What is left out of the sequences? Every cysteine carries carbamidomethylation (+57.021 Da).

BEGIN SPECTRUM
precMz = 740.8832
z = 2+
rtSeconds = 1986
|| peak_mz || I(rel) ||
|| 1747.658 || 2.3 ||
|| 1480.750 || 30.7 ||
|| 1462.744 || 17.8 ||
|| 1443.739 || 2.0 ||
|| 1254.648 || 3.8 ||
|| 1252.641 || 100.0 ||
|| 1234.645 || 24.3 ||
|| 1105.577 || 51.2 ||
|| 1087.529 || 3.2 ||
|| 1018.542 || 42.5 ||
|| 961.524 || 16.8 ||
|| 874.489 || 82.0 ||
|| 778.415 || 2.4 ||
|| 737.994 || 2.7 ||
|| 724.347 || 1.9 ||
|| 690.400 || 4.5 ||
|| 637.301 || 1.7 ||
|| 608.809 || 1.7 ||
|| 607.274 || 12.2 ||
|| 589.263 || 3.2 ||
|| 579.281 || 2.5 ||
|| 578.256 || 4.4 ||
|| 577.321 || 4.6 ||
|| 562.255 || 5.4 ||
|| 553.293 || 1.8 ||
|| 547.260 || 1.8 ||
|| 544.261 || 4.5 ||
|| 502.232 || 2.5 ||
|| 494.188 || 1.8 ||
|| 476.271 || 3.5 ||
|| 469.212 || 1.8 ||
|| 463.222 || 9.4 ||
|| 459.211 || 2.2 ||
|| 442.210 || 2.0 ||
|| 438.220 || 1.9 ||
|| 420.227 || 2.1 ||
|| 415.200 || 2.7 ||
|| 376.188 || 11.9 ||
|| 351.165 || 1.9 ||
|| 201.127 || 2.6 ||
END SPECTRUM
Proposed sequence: DIFSGSPSLTTLDK, 99%
Mods: none | Chemical formula: C65H105N15O24 | Monoisotopic mass: 1479.7457 Da | Share of listed intensity explained: 85% | Backbone bonds with an ion: 8 of 13 | Precursor neutral mass: 1479.752 Da | Order taken from the database: D1-I2, P7-S8, T11-K14
Assignments: 201.127: a2 | 376.188: b3 | 463.222: b4 | 476.271: y4 | 502.232: b5-H2O | 553.293: y11^2 | 577.321: y5 | 579.281: a6 | 589.263: b6-H2O | 607.274: b6 | 690.400: y6 | 874.489: y8 | 961.524: y9 | 1018.542: y10 | 1105.577: y11 | 1234.645: y12-H2O | 1252.641: y12 | 1480.750: precursor

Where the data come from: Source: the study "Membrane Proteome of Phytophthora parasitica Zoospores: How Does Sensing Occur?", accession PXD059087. organism=Phytophthora nicotianae. Experimental condition: material: zoospore cell body membrane fraction; time: zoospore stage; medium: V8 liquid medium, then 2% water agar for 7 days, zoospores released in water; extract: membrane-enriched (Mem-PER), SDS-PAGE gel band in-gel tryptic digest. The peptides come from proteins digested with trypsin. Recorded on timsTOF Pro.